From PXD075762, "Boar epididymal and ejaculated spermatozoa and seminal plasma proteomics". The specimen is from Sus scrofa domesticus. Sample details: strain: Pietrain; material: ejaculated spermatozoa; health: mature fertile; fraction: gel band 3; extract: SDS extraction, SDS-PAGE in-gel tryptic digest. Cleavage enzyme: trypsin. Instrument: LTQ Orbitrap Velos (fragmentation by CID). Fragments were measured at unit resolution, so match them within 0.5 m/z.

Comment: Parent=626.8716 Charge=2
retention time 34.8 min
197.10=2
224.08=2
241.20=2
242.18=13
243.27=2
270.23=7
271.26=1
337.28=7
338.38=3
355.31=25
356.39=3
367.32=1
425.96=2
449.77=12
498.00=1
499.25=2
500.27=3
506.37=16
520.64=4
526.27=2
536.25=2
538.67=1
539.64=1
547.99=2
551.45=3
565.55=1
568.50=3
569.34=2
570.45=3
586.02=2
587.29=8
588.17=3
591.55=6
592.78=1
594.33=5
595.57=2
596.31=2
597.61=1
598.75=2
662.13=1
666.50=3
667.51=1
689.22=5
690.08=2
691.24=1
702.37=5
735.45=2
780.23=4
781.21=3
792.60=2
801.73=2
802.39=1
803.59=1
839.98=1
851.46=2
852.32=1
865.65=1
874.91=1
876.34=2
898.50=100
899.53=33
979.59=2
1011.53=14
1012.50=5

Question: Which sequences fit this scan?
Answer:
1. LKIPVDQVNAR (prob. 99%)

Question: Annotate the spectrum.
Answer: b2-H2O = 224.08, b2 = 242.18, b3-H2O = 337.28, b3 = 355.31, b3 13C = 356.39, y8 2+ = 449.77, y9 2+ = 506.37, b5 = 551.45, y5 = 587.29, y5 13C = 588.17, b6 = 666.50, b6 13C = 667.51, y6 = 702.37, y8 = 898.50, y8 13C = 899.53, y9 = 1011.53, y9 13C = 1012.50

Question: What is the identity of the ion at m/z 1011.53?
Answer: That's y9 at m/z 1011.53, in other words the last 9 residues (IPVDQVNAR), charge 1+.

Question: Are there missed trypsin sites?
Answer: 1 missed, following K2.

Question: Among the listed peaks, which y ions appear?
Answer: y5, y6, y8 and y9.